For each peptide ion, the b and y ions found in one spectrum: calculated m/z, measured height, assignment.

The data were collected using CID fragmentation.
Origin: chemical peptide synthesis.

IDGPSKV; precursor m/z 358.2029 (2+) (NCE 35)
[602.314,29] y6; [598.320,6] b6; [487.287,100] y5;
[430.266,6] y4; [301.661,3] y6++; [299.663,1] b6++;
[286.140,5] b3; [246.181,2] y2; [244.147,2] y5++;
[229.118,54] b2; [118.086,5] y1

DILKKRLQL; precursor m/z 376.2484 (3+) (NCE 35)
[657.441,2] y5; [506.355,2] y8++; [498.322,10] b8++;
[449.813,100] y7++; [393.271,6] y6++; [229.118,6] b2;
[132.102,2] y1

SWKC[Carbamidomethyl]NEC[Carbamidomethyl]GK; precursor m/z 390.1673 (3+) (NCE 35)
[767.281,3] y6; [607.250,1] y5; [562.244,2] b4;
[541.231,35] y8++; [511.695,10] b8++; [493.208,10] y4;
[483.184,11] b7++; [448.192,100] y7++; [403.169,5] b6++;
[402.214,4] b3; [384.144,80] y6++; [364.165,34] y3;
[338.647,4] b5++; [304.129,2] y5++; [281.626,2] b4++;
[274.119,18] b2; [247.107,3] y4++; [204.134,2] y2;
[201.610,3] b3++; [147.113,6] y1

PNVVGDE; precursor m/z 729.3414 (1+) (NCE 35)
[632.289,5] y6; [582.288,100] b6; [518.246,15] y5;
[467.261,11] b5; [419.177,13] y4; [410.240,48] b4;
[320.109,6] y3; [311.171,57] b3; [263.087,1] y2;
[212.103,11] b2

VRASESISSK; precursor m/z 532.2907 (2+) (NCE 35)
[917.469,57] b9; [830.437,79] b8; [808.405,42] y8;
[743.405,100] b7; [737.368,6] y7; [650.336,3] y6;
[630.321,37] b6; [543.289,43] b5; [521.293,49] y5;
[482.757,7] y9++; [459.238,4] b9++; [434.261,10] y4;
[415.722,10] b8++; [414.246,6] b4; [404.706,22] y8++;
[372.206,1] b7++; [369.187,2] y7++; [327.214,3] b3;
[321.177,65] y3; [315.664,5] b6++; [256.177,10] b2;
[234.145,41] y2

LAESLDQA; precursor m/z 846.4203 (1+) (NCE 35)
[757.373,100] b7; [733.336,3] y7; [662.299,22] y6;
[629.314,65] b6; [533.257,19] y5; [514.287,29] b5;
[446.225,7] y4; [401.203,7] b4; [333.140,4] y3;
[314.171,6] b3

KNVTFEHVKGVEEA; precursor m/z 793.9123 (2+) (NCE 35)
[1458.722,4] y13; [1368.727,3] b12; [1344.679,9] y12;
[1245.611,18] y11; [1239.684,22] b11; [1144.563,16] y10;
[1140.616,4] b10; [1083.595,32] b9; [997.495,16] y9;
[955.500,49] b8; [868.452,27] y8; [856.431,18] b7;
[749.388,100] b13++; [731.393,22] y7; [729.865,44] y13++;
[719.372,15] b6; [684.867,70] b12++; [672.843,4] y12++;
[632.325,38] y6; [623.309,4] y11++; [620.346,26] b11++;
[590.330,9] b5; [572.785,3] y10++; [570.812,2] b10++;
[542.301,3] b9++; [504.230,4] y5; [478.253,1] b8++;
[447.209,1] y4; [443.261,3] b4; [348.140,3] y3;
[342.214,4] b3; [243.145,1] b2

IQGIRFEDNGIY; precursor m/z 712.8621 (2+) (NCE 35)
[1243.643,9] b11; [1183.574,12] y10; [1130.559,27] b10;
[1126.553,1] y9; [1073.537,6] b9; [1013.469,5] y8;
[959.495,10] b8; [857.368,5] y7; [844.468,10] b7;
[656.320,5] y11++; [622.325,100] b11++; [592.291,1] y10++;
[581.257,4] y5; [568.357,10] b5; [565.783,51] b10++;
[563.780,4] y9++; [537.272,5] b9++; [466.230,3] y4;
[412.255,1] b4; [299.171,3] b3; [295.165,3] y2;
[242.150,4] b2